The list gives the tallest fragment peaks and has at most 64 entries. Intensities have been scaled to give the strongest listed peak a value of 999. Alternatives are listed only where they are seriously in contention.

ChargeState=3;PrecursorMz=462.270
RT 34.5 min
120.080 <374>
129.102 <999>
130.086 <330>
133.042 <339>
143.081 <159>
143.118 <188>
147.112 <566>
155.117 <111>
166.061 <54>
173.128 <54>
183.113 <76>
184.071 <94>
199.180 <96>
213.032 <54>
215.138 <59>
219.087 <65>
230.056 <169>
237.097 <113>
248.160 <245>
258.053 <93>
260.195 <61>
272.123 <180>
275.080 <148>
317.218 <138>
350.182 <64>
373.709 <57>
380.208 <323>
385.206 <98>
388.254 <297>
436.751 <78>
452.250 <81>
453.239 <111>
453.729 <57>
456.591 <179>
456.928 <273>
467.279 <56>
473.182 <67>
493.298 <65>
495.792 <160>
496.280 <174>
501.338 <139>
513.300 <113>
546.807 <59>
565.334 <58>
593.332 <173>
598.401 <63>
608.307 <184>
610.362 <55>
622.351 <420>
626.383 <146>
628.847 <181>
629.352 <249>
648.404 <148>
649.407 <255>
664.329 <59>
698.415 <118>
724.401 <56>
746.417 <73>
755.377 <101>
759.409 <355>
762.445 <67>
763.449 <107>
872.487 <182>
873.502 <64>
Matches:
#1 KAAEILHGLGFTK (confidence 99%)
Mods: none
Elemental formula: C64H105N17O17
Cleavages seen: 11 of 12
Measured neutral mass: 1383.788 Da
Residues whose order the peaks leave open: A3-E4
Peak assignments:
147.11 y(1)
248.16 y(2)
452.25 y(4)
565.33 y(5)
622.35 y(6)
759.41 y(7)
380.21 y(7) 2+
872.49 y(8)
436.75 y(8) 2+
493.30 y(9) 2+
593.33 y(11) 2+
628.85 y(12) 2+
513.30 b(5)
626.38 b(6)
763.45 b(7)
467.28 b(9) 2+
495.79 b(10) 2+
129.10 y(1)-H2O
130.09 y(1)-NH3
183.11 b(2)-NH3
496.28 b(5)-NH3
746.42 b(7)-NH3
373.71 b(7)-NH3 2+
456.59 precursor-NH3 3+
143.08 internal AA
272.12 internal AAE
385.21 internal AAEI
120.08 F immonium
456.93 precursor-NH3 3+ iso1
629.35 y(12) 2+ iso1

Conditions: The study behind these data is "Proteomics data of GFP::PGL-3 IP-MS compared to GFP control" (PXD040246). Sample source (organism): Caenorhabditis elegans. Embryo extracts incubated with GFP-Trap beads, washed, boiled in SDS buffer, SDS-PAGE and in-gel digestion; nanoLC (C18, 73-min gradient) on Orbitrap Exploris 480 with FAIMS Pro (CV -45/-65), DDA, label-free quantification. The sample: material: embryos; treatment: heat stress (26 °C); extract: GFP-Trap immunoprecipitation. The peptides come from proteins digested with trypsin. Mass spectrometer Orbitrap Exploris 480, fragmentation HCD.